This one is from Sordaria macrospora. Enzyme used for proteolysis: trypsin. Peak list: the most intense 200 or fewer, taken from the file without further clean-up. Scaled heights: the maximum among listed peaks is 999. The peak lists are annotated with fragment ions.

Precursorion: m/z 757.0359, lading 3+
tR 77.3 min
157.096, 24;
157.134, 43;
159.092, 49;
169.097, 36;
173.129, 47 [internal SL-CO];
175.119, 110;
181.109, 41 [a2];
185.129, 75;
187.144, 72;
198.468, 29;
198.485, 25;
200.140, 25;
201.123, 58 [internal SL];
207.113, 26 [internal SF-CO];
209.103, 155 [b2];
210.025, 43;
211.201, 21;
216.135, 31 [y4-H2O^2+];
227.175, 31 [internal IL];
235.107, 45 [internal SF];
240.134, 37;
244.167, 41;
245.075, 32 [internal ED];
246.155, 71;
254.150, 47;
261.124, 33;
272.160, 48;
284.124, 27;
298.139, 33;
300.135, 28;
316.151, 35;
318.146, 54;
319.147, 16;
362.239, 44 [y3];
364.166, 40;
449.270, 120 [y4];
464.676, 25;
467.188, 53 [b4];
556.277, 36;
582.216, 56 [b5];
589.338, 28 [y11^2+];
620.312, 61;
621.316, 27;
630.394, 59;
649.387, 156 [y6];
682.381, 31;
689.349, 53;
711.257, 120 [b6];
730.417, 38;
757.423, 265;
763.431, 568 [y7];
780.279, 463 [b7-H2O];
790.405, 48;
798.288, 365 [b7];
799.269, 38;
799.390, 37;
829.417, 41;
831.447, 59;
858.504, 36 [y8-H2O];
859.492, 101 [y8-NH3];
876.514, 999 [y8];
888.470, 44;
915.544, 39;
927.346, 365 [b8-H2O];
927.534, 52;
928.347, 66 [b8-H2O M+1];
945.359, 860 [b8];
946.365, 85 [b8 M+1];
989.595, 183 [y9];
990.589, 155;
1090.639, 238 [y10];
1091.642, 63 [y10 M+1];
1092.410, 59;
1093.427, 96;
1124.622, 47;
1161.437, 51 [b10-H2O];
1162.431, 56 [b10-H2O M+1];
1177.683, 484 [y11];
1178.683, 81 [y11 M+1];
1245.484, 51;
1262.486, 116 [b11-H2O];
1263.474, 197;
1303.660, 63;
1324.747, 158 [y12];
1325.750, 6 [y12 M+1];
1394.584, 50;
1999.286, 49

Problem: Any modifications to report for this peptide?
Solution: No, none.

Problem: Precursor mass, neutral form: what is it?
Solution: It is 2268.086 Da, since (m/z − 1.00728) × 3 gives that value.

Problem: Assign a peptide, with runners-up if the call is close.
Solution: HAEEDESFFSTILNSLSSKK
Match probability: 0.99

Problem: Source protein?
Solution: DUF7721 domain-containing protein (SMACR_00186, A0A8S9A4J2), residues 85 to 104.

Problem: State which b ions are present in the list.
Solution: b2, b4, b5, b6, b7 and b8.